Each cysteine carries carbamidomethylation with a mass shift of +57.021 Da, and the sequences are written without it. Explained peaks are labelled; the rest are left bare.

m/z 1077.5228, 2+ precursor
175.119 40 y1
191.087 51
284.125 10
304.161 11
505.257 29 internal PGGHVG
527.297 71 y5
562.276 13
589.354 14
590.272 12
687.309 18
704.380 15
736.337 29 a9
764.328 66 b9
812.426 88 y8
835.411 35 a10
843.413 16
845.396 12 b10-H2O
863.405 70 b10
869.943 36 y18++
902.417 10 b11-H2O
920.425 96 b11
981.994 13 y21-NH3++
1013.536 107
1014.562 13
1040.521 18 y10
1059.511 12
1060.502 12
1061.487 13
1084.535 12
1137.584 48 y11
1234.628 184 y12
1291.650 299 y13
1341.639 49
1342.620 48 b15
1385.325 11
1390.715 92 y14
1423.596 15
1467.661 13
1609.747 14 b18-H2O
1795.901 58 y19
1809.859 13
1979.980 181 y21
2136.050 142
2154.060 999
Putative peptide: SSPSGPGGHVGPPPMPTSPPASR (0.99)
Error: -0.6 ppm | Share of listed intensity explained: 49% | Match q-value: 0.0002 | Source protein: FHA domain-containing protein FhaA (fhaA, A0ABY3Z3S0) | Protein's organism: Streptomyces rimosus | Neutral mass: 2153.031 Da

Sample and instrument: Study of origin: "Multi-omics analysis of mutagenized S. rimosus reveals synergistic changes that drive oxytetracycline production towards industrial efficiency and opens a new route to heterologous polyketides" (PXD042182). organism=Streptomyces rimosus subsp. rimosus. The sample: material: cells. The digesting enzyme was trypsin. Spectra from Q Exactive HF. Processing: isotope clusters collapsed and converted to charge 1; other peaks left as measured.